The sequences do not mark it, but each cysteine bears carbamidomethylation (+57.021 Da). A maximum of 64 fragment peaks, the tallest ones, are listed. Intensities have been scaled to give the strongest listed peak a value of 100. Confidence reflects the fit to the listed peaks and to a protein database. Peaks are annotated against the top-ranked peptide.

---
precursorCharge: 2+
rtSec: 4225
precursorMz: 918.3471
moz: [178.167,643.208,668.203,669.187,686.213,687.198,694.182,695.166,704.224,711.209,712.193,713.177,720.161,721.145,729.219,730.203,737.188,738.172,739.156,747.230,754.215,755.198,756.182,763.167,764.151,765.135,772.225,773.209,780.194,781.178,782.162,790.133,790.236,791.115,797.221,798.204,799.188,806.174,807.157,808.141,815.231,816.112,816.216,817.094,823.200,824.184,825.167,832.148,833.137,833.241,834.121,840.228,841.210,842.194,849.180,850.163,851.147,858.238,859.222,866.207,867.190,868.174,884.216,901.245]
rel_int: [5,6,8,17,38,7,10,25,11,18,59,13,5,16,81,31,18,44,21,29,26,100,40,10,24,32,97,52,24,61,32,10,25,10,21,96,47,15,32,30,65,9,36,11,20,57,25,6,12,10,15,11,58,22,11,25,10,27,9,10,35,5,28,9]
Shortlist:
1) DEDDDEEEEEEEPVK - 0.60
2) something else - 0.40
Precursor neutral mass: 1834.680 Da

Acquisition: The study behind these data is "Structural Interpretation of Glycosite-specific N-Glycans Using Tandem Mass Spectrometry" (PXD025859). The protease used was trypsin. Instrument = Orbitrap Fusion Lumos; fragmentation = HCD.